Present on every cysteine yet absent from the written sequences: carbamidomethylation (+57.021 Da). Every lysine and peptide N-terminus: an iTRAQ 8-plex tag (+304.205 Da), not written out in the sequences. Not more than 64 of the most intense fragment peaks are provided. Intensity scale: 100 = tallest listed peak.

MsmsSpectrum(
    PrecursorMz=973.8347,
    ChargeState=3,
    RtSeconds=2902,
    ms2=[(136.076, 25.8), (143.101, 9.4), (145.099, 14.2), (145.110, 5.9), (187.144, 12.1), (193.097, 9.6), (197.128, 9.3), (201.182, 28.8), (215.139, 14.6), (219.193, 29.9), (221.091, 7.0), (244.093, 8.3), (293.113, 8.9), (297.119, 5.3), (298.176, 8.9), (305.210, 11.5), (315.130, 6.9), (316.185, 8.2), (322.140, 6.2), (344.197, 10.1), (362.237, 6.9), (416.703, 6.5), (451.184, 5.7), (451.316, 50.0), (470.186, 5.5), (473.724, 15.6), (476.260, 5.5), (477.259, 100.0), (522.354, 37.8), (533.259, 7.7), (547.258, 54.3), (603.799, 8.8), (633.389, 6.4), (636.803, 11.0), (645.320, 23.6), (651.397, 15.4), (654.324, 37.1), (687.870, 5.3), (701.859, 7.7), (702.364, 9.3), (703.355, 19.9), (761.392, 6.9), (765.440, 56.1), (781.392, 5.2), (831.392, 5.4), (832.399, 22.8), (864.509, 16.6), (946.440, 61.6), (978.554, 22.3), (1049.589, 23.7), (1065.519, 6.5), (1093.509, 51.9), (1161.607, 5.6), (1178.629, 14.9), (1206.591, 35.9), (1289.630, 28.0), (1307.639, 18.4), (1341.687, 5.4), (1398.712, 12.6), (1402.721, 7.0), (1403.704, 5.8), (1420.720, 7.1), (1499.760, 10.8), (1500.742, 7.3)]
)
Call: GDPEENFITITGYEANVNEAK
Est. probability: 0.99
Modified residues: only the fixed ones; Formula: C114[13C]14H199N31[15N]2O44; Monoisotopic mass: 2918.4759 Da; Precursor error: +2.2 ppm; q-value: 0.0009; Measured neutral mass: 2918.482 Da
Interpreted peaks: 451.316 -> y1 +K | 522.354 -> y2 +A | 651.397 -> y3 +E | 765.440 -> y4 +N | 864.509 -> y5 +V | 978.554 -> y6 +N | 1049.589 -> y7 +A | 1178.629 -> y8 +E | 1341.687 -> y9 +Y | 1398.712 -> y10 +G | 1499.760 -> y11 +T | 362.237 -> b1 +G | 477.259 -> b2 +D | 703.355 -> b4 +PE | 832.399 -> b5 +E | 946.440 -> b6 +N | 1093.509 -> b7 +F | 1206.591 -> b8 +I | 1307.639 -> b9 +T | 1420.720 -> b10 +I | 633.389 -> y3-H2O | 1161.607 -> y8-NH3 | 1289.630 -> b9-H2O | 1402.721 -> b10-H2O | 1403.704 -> b10-NH3 | 1065.519 -> a7 | 187.144 -> internal IT-CO | 193.097 -> internal GY-CO | 197.128 -> internal IT-H2O | 215.139 -> internal IT | 221.091 -> internal GY | 244.093 -> internal EN | 293.113 -> internal YE | 297.119 -> internal EAN-H2O | 298.176 -> internal TIT-H2O | 315.130 -> internal EAN | 316.185 -> internal TIT | 322.140 -> internal TGY | 451.184 -> internal TGYE | 470.186 -> internal PEEN | 136.076 -> Imm-Y | 305.210 -> tag ion

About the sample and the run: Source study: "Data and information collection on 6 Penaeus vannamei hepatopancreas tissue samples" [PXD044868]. Derived from Penaeus vannamei. Experimental condition: material: hepatopancreas; treatment: white spot syndrome virus infection; time: 12 h post infection. Protein digestion was performed with trypsin. Spectra were acquired on Q Exactive HF.